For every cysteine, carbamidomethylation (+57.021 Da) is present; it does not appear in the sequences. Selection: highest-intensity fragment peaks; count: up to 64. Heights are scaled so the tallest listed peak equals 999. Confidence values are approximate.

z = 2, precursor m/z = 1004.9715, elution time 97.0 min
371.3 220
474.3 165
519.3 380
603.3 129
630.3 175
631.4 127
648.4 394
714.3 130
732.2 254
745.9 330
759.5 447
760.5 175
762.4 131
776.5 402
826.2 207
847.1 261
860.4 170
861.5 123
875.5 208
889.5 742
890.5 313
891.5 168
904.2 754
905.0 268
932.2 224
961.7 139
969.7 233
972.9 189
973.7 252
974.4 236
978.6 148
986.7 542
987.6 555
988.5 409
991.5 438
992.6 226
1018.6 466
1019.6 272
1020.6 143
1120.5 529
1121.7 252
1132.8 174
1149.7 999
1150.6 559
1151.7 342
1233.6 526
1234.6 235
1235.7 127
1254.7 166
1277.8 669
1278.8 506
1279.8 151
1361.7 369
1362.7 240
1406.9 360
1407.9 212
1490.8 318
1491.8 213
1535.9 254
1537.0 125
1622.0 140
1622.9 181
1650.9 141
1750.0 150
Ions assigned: no ion series assigned
Interpretation: no confident match
Measured neutral mass: 2007.928 Da

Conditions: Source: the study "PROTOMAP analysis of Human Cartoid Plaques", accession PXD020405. Sample from Homo sapiens. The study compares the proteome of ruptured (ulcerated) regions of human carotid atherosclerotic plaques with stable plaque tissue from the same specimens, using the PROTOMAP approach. Recorded for this sample: material: carotid atherosclerotic plaque tissue; clinical group: carotid atherosclerosis; method: SDS-PAGE in-gel tryptic digest, label-free LC-MS/MS; fraction: gel band 14. Protease for the digest: trypsin. Precursor fragmentation: CID. Fragment tolerance: 0.5 m/z.